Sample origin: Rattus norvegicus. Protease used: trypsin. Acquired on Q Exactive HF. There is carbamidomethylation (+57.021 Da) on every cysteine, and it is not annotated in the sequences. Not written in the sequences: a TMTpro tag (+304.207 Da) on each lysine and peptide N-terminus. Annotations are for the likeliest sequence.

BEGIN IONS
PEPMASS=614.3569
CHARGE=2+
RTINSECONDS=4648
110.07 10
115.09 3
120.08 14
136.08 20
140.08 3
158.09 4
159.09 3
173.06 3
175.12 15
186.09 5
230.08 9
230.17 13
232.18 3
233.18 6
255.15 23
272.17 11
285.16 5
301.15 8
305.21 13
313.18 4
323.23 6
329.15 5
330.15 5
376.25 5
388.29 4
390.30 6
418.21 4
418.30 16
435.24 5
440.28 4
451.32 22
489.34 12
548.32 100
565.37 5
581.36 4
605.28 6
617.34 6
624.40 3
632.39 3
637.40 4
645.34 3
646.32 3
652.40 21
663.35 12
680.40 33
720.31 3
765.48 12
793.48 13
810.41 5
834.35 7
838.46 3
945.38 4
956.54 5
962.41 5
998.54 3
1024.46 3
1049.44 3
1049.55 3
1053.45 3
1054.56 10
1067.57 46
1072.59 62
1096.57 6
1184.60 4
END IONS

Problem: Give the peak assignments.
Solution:
- y1 +R, 175.12
- y2 +P, 272.17
- y3 +Y, 435.24
- y4 +L, 548.32
- y5 +N[Deamidated], 663.35
- y6 +F, 810.41
- b1 +I, 418.30
- b2 +F, 565.37
- b3 +N[Deamidated], 680.40
- b4 +L, 793.48
- b5 +Y, 956.54
- y1-NH3, 158.09
- y2-NH3, 255.15
- y3-NH3, 418.21
- y5-NH3, 646.32
- a1, 390.30
- a3, 652.40
- a4, 765.48
- immonium F, 120.08
- immonium Y, 136.08
- cleaved tag, 305.21

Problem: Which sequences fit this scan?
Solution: IFN[Deamidated]LYPR
Assignment confidence: very high

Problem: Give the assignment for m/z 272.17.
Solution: Assignment for m/z 272.17: y2, i.e. the last 2 residues (PR), charge 1+.

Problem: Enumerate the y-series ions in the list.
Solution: y1, y2, y3, y4, y5 and y6.

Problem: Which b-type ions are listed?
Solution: b1, b2, b3, b4 and b5.

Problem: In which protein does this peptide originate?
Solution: Dihydropyrimidinase-related protein 1 (Crmp1, Q62950), residues 391 to 397; number of other genes with the same peptide: 1.